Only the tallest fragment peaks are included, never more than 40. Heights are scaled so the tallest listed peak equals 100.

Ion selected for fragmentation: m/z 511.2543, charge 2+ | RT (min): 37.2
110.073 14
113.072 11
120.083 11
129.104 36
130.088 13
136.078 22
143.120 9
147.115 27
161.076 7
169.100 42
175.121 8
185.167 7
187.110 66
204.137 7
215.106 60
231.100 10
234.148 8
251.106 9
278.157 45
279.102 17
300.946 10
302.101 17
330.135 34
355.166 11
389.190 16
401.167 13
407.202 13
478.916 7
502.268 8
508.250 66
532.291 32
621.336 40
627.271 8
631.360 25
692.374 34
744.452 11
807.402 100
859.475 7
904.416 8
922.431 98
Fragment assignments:
147.115: y1 +K
278.157: y2 +M
407.202: y3 +E
508.250: y4 +T
621.336: y5 +I
692.374: y6 +A
807.402: y7 +D
922.431: y8 +D
215.106: b2 +VD
330.135: b3 +D
401.167: b4 +A
129.104: y1-18
130.088: y1-17
389.190: y3-18
904.416: y8-18
187.110: a2
231.100: internal TE
302.101: internal DDA
Candidate: VDDAITEMK
Certainty: secure
Alternative assignments: none
Error: +14.0 ppm | Share of listed intensity explained: 70% | Protein: Transporter substrate-binding domain-containing protein (RAK27_02715, A0AAW9K2A5) | Position in protein: 249-257 | Residues the ladder does not order: none

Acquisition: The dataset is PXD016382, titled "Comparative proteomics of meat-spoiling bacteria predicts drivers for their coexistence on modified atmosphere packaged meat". Conditions of this sample: material: bacterial cells; medium: meat simulation medium; time: exponential growth phase. Peptides were produced with trypsin as the protease. Fragmentation by HCD; spectra measured on Q Exactive HF-X.